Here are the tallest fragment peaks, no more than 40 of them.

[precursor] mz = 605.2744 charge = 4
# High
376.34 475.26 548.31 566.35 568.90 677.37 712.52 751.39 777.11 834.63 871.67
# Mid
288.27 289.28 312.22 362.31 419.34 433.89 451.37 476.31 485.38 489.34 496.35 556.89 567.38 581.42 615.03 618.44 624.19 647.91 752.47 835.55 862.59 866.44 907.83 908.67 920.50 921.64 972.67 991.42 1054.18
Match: [iTRAQ8plex]-GGEEPGRSYGEEDFEYHR (very strong, 99%)
Mods: an iTRAQ 8-plex tag on the N-terminus; Chemical formula: C97[13C]7H148N29[15N]O37; Precursor mass error: -5.9 ppm; Bonds covered: 11 of 17; Precursor neutral mass: 2417.068 Da
Interpreted peaks:
- y2, 312.22
- y3, 475.26
- y5, 751.39
- y5^2+, 376.34
- y6, 866.44
- y6^2+, 433.89
- y14^2+, 871.67
- y14^3+, 581.42
- b1, 362.31
- b2, 419.34
- b3, 548.31
- b4, 677.37
- b10^2+, 647.91
- b11^2+, 712.52
- b12^2+, 777.11
- b13^2+, 834.63
- b14^2+, 907.83
- b15^2+, 972.67
- b16^2+, 1054.18
- y14-H2O^2+, 862.59
- y3 13C, 476.31

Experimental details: Source organism: Rattus rattus. Sample conditions: material: INS-1E insulinoma cells; strain: INS-1E. Digestion enzyme: trypsin. Run on LTQ Orbitrap Velos, fragmented with CID. Fragment masses are of low resolution, good to about 0.5 m/z.